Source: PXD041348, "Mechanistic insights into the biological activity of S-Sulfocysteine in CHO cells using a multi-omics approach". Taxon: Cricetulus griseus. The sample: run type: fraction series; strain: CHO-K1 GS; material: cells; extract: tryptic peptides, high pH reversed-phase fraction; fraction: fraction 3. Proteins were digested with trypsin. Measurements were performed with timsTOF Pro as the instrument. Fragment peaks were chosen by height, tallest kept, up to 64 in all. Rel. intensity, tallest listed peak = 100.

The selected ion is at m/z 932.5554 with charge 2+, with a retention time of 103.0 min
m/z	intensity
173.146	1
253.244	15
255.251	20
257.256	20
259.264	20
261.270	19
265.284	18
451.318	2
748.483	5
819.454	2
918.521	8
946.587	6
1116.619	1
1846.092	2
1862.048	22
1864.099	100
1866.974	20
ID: (tmtpro)-DLTGQVPTPTVK(tmtpro) 90%
Residues whose order the peaks leave open: D1-Q5, P7-T8, P9-V11
Peak assignments: 451.318 = y1 | 748.483 = y4 | 819.454 = b5 | 918.521 = b6 | 946.587 = y6 | 1116.619 = b8 | 1864.099 = p